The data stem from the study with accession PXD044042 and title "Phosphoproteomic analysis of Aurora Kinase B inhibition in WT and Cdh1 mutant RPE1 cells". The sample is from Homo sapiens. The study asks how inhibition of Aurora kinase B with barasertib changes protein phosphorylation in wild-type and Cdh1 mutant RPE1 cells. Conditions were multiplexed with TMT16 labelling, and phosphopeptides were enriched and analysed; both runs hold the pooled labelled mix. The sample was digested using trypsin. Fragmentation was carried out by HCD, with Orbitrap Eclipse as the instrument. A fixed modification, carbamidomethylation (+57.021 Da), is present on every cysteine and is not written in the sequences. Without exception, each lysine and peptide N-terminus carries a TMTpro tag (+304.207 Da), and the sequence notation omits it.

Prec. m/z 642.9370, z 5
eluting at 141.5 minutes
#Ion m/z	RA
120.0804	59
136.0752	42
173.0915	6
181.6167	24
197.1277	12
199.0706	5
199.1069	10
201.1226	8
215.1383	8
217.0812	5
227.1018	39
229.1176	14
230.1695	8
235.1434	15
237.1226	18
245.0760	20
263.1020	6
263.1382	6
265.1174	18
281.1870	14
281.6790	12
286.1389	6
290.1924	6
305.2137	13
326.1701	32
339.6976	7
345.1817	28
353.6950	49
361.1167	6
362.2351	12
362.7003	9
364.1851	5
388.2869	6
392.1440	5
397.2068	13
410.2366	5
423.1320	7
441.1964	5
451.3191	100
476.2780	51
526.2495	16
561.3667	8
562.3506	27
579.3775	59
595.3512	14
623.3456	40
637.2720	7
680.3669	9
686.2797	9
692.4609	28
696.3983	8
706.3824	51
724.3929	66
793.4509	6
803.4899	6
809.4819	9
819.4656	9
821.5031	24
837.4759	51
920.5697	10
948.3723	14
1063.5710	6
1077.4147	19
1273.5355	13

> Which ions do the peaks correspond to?
451.3191	y1
579.3775	y2
290.1924	y2 2+
692.4609	y3
821.5031	y4
920.5697	y5
362.2351	b1
476.2780	b2
623.3456	b3
724.3929	b4
837.4759	b5
1063.5710	b7
561.3667	y2-H2O
562.3506	y2-NH3
281.6790	y2-NH3 2+
803.4899	y4-H2O
706.3824	b4-H2O
819.4656	b5-H2O
595.3512	a3
696.3983	a4
809.4819	a5
197.1277	int. TL-H2O
199.1069	int. PE-CO
201.1226	int. EV-CO
215.1383	int. TL
217.0812	int. DE-CO
227.1018	int. PE
229.1176	int. EV
235.1434	int. YV-CO
237.1226	int. TY-CO
245.0760	int. DE
263.1020	int. FD
263.1382	int. YV
265.1174	int. TY
326.1701	int. PEV
361.1167	int. AEC
364.1851	int. TYV
392.1440	int. FDE
397.2068	int. PEVA
423.1320	int. CFD
526.2495	int. PEVAE
686.2797	int. PEVAEC
120.0804	imm F
136.0752	imm Y
305.2137	tag ion

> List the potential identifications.
GNFTLPEVAECFDEITYVELQK - firm

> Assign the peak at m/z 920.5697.
The identity of the m/z 920.5697 peak is y5: the last 5 residues (VELQK), charge 1+.

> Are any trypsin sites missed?
No missed cleavages.